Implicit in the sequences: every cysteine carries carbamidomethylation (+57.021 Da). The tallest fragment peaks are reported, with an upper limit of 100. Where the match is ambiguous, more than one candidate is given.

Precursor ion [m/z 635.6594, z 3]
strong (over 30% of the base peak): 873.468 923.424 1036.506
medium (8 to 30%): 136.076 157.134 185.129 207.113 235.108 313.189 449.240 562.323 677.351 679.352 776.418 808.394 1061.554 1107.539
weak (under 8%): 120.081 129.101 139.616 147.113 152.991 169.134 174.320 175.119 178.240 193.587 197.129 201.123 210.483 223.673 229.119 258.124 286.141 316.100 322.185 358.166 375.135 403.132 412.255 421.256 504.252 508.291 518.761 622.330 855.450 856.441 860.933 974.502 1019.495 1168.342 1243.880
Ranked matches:
  ALQVVEGM[+15.9949]STPVDLSNTK: 99%
Modified residues: oxidation on M8
Share of listed intensity explained: 41%
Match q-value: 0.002
From protein: T-complex protein 1 subunit delta (LOC113497142, A0A7E5VVN0)
Precursor neutral mass: 1903.956 Da
Residues the ladder does not order: A1-L2, V5-M8, S15-T17
Annotation: 129.101 [y1-H2O] | 147.113 [y1] | 157.134 [a2] | 185.129 [b2] | 286.141 [internal VEG] | 313.189 [b3] | 412.255 [b4] | 449.240 [y4] | 562.323 [y5] | 677.351 [y6] | 776.418 [y7] | 855.450 [y8-H2O] | 856.441 [y8-NH3] | 860.933 [y16++] | 873.468 [y8] | 974.502 [y9] | 1061.554 [y10]

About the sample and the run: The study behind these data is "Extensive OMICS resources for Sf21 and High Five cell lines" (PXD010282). The study covers Spodoptera frugiperda and Trichoplusia ni. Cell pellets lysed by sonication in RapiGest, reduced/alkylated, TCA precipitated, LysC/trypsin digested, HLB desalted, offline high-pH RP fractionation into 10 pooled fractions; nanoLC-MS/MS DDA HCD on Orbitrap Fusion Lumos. The sample: strain: High Five; material: cells; extract: tryptic peptides, high pH reversed-phase prefractionated; method: MaxQuant Andromeda peak list, HCD FTMS. The peptides come from proteins digested with trypsin. Fragment m/z values are singly charged equivalents where a charge could be assigned, and as recorded otherwise.